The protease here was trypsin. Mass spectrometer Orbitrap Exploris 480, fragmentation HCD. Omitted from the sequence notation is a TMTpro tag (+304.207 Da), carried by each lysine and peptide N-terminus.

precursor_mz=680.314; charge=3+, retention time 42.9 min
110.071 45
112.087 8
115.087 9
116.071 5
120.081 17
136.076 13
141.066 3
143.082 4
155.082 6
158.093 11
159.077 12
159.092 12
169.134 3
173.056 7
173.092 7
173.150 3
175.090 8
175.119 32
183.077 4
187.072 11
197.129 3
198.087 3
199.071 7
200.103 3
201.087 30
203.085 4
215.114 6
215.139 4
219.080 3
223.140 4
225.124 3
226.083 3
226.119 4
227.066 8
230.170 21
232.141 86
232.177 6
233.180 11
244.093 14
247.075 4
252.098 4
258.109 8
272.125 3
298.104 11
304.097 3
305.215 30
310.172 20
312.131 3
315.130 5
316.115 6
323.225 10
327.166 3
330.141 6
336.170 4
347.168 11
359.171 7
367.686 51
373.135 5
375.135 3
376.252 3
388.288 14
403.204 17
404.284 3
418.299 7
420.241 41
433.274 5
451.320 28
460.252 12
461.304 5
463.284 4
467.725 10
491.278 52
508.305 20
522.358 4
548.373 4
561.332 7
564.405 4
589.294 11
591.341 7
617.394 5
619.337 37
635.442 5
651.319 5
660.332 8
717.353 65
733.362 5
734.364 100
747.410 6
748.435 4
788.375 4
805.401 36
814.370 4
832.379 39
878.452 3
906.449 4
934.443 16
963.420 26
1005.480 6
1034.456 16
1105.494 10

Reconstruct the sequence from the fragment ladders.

Precursor neutral mass is 2037.920 Da (m/z 680.314, charge state 3+).

The y ions, taken from the C-terminus, build up from water plus a proton (19.018):
y1 175.119: +156.101 = R
y2 232.141: +57.022 = G
y3 347.168: +115.027 = D
y4 460.252: +113.084 = L/I
y5 589.294: +129.042 = E
y6 660.332: +71.038 = A
y7 717.353: +57.021 = G
y8 832.379: +115.026 = D
y9 963.420: +131.041 = M
y10 1034.456: +71.036 = A
y11 1105.494: +71.038 = A
What remains between the final y ion and the whole peptide (MH+)? 933.43 = a gap (residues unknown)

b ladder as read from the N-terminus, with a proton (1.007) as the base:
b1 420.241: +419.234 = D with the terminal +304.21
b2 491.278: +71.037 = A
b3 619.337: +128.059 = Q
b4 734.364: +115.027 = D
b5 805.401: +71.037 = A
b6 934.443: +129.042 = E
b7 1005.480: +71.037 = A

Match: DAQDAEAAMDGAELDGR, calculated mass 2037.923 Da. The ladders do not distinguish L from I.

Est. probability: 99%
Fragment annotation: 734.36 = b4, 232.14 = y2, 717.35 = y7, 491.28 = b2, 420.24 = b1, 832.38 = y8, 619.34 = b3, 805.40 = b5, 175.12 = y1, 305.22 = whole tag, 201.09 = int AE, 963.42 = y9, 1034.46 = y10, 934.44 = b6, 244.09 = int QD, 460.25 = y4, 159.08 = int DA-CO, 298.10 = int DAE-H2O, 158.09 = y1-NH3, 187.07 = int DA, 589.29 = y5, 347.17 = y3, 1105.49 = y11, 115.09 = int AA-CO, 660.33 = y6, 258.11 = int GAE, 175.09 = int AM-CO, 112.09 = immonium R-NH3, 591.34 = a3, 173.09 = int AE-CO, 173.06 = int DG, 316.12 = int DAE, 215.11 = y2-NH3, 330.14 = y3-NH3, 1005.48 = b7, 315.13 = int AQD, 373.14 = int DGAE, 143.08 = int AA, 814.37 = y8-H2O, 247.08 = int MD, 203.09 = int AM, 906.45 = a6, 463.28 = a2, 788.38 = b5-NH3, 183.08 = int AE-H2O, 272.13 = int AEA, 304.10 = int MDG, 200.10 = int AQ, 219.08 = int MD-CO, 375.14 = int AMDG